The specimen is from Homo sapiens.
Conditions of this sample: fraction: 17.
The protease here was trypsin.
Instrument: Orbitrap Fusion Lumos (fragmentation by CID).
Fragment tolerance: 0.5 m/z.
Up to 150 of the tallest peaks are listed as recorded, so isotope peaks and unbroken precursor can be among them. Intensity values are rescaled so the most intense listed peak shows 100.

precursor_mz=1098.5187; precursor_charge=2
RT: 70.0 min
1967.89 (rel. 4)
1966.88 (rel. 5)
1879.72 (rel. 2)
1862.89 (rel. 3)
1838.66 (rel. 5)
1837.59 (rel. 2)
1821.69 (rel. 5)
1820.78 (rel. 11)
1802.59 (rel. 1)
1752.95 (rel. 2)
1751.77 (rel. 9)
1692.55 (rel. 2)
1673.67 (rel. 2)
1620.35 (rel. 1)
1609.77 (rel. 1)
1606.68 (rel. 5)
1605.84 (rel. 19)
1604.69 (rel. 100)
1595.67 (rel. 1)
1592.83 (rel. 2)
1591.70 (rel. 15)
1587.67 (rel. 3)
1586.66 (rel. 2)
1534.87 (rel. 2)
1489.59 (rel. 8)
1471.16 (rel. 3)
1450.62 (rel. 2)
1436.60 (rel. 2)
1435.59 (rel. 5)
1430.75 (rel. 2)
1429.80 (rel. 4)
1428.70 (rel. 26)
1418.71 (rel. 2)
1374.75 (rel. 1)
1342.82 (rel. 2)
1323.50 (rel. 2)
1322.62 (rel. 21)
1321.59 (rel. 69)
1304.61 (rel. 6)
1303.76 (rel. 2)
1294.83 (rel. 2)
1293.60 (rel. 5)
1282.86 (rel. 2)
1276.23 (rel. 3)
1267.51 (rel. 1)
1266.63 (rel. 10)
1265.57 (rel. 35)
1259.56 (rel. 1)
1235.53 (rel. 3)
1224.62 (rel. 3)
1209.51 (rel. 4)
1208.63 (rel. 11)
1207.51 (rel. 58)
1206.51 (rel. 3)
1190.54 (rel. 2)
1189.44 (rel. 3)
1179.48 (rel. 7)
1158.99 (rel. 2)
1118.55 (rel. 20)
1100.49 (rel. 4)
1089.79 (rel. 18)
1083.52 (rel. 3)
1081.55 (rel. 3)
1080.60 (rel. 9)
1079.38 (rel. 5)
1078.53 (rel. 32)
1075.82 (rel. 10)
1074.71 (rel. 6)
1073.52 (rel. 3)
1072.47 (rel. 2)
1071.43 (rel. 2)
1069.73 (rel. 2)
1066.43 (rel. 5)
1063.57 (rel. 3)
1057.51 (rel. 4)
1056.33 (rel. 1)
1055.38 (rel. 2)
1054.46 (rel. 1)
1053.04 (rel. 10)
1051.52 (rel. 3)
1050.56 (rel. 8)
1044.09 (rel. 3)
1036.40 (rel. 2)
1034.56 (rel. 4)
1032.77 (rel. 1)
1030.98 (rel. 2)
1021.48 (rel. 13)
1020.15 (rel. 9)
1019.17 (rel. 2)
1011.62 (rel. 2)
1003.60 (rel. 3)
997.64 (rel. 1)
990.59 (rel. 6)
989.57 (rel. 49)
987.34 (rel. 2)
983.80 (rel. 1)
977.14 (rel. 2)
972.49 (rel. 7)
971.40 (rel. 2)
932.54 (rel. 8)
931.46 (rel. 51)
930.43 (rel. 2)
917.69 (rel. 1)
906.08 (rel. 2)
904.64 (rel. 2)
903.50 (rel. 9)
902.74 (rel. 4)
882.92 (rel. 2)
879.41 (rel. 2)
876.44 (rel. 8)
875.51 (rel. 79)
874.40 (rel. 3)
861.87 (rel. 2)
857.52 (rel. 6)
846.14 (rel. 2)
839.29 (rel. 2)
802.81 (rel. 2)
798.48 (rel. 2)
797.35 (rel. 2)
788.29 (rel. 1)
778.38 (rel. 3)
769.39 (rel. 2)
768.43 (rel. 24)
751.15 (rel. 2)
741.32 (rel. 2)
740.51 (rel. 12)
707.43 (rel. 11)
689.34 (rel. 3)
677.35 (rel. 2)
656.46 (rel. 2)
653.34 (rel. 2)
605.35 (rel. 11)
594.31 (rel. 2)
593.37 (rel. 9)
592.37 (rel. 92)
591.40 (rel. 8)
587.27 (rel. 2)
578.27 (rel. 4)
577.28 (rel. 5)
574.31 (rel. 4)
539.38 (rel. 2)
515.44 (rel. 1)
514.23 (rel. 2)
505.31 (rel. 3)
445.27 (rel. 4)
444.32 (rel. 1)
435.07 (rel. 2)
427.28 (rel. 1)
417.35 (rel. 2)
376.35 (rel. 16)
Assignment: (+229.16)-SQC(+57.02)YYFENPADSEK(+229.16) (0.99)
Modified residues: a TMT 6/10/11-plex tag on the N-terminus, carbamidomethylation on C3 and a TMT 6/10/11-plex tag on K14
Formula: C91[13C]8H144N20[15N]2O32S
Intensity explained: 76%
Backbone bonds with an ion: 12 of 13
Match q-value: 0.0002
Observed mass: 2195.023 Da
Annotated peaks:
m/z 376.35: y1
m/z 417.35: a2
m/z 445.27: b2
m/z 505.31: y2
m/z 574.31: y3-H2O
m/z 577.28: a3
m/z 592.37: y3
m/z 593.37: y3 M+1
m/z 605.35: b3
m/z 689.34: y4-H2O
m/z 707.43: y4
m/z 740.51: a4
m/z 768.43: b4
m/z 769.39: b4 M+1
m/z 778.38: y5
m/z 857.52: y6-H2O
m/z 875.51: y6
m/z 903.50: a5
m/z 931.46: b5
m/z 932.54: b5 M+1
m/z 972.49: y7-NH3
m/z 989.57: y7
m/z 990.59: y7 M+1
m/z 1050.56: a6
m/z 1078.53: b6
m/z 1079.38: b6 M+1
m/z 1089.79: p-H2O++
m/z 1118.55: y8
m/z 1207.51: b7
m/z 1208.63: b7 M+1
m/z 1265.57: y9
m/z 1266.63: y9 M+1
m/z 1293.60: a8
m/z 1304.61: b8-NH3
m/z 1321.59: b8
m/z 1322.62: b8 M+1
m/z 1418.71: b9
m/z 1428.70: y10
m/z 1429.80: y10 M+1
m/z 1489.59: b10
m/z 1586.66: b11-H2O
m/z 1587.67: b11-NH3
m/z 1591.70: y11
m/z 1592.83: y11 M+1
m/z 1604.69: b11
m/z 1605.84: b11 M+1
m/z 1751.77: y12
m/z 1752.95: y12 M+1
m/z 1820.78: b13
m/z 1821.69: b13 M+1
m/z 1862.89: y13-NH3